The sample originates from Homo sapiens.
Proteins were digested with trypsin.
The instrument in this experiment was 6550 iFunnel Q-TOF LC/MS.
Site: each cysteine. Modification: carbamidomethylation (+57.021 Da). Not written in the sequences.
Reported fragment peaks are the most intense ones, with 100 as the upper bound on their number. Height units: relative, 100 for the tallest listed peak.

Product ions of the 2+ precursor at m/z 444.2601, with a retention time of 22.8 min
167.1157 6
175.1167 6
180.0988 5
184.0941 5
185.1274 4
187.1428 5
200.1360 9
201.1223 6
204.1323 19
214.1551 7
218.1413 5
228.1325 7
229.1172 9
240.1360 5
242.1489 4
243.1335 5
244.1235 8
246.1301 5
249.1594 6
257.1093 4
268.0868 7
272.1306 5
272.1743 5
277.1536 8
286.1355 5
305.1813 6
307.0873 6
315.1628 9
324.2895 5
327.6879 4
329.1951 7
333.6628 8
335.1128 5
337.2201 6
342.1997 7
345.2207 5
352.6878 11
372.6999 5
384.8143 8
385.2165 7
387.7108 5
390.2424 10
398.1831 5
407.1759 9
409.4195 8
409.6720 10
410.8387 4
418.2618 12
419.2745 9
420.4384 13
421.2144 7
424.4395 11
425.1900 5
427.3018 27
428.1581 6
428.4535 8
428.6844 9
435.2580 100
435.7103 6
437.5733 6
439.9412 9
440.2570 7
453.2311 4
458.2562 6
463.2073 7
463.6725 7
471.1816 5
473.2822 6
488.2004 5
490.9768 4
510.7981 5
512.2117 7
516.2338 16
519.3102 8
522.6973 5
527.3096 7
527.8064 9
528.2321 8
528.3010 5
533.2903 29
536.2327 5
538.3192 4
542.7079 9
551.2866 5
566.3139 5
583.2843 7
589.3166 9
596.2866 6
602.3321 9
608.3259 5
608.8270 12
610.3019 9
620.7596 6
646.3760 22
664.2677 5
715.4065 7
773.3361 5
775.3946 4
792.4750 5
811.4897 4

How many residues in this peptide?
Peptide length = 8 residues.

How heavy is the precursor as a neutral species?
By the relation M = (m/z − 1.00728) × 2, M is 886.506 Da.

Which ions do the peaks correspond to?
y2 +GK = 204.1323, y3 +T = 305.1813, y4 +I = 418.2618, y5 +D = 533.2903, y6 +I = 646.3760, b2 +QL = 242.1489, y4-NH3++ = 201.1223, b3-H2O = 337.2201, b4-NH3 = 453.2311, b5-NH3 = 566.3139, a2 = 214.1551, precursor-H2O++ = 435.2580, int(LID) = 342.1997

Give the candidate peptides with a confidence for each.
QLIDITGK
Confidence: high